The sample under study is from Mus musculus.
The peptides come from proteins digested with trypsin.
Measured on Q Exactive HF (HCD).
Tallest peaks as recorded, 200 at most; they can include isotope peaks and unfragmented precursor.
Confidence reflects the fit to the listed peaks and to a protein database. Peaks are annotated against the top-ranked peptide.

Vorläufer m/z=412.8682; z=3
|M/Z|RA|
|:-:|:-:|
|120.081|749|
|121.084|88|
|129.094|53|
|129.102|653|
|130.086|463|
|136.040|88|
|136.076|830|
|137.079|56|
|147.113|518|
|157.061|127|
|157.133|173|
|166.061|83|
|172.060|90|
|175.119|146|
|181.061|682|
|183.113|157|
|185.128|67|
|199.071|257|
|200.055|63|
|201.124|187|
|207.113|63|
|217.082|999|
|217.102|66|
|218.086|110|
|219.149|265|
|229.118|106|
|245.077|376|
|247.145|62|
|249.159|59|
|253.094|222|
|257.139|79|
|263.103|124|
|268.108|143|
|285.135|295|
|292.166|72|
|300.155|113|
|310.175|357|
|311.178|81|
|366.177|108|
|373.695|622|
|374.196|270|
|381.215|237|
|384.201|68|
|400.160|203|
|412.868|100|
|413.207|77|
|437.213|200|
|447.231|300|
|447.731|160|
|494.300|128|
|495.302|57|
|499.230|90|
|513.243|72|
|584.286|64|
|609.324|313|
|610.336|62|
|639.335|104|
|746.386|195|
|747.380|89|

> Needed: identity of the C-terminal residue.
Lysine, i.e. K.

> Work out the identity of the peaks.
- 147.113: y1 +K
- 310.175: y2 +Y
- 381.215: y3 +A
- 494.300: y4 +I
- 609.324: y5 +D
- 746.386: y6 +H
- 373.695: y6^2
- 447.231: y7^2 +F
- 245.077: b2 +DE
- 129.102: y1-H2O
- 130.086: y1-NH3
- 292.166: y2-H2O
- 217.082: a2
- 412.868: prec^3
- 157.133: internal IA-CO
- 185.128: internal IA
- 201.124: internal EV-CO
- 219.149: internal VF-CO
- 229.118: internal EV
- 247.145: internal VF
- 253.094: internal HD
- 257.139: internal FH-CO
- 285.135: internal FH
- 300.155: internal DIA
- 366.177: internal HDI
- 384.201: internal VFH
- 400.160: internal FHD
- 437.213: internal HDIA
- 499.230: internal VFHD
- 513.243: internal EVFH
- 120.081: imm F
- 136.076: imm Y
- 121.084: imm F isotope
- 137.079: imm Y isotope
- 218.086: a2 isotope
- 311.178: y2 isotope
- 374.196: y6^2 isotope
- 447.731: y7^2 isotope
- 495.302: y4 isotope

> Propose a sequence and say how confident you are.
DEVFHDIAYK - almost certain, 99%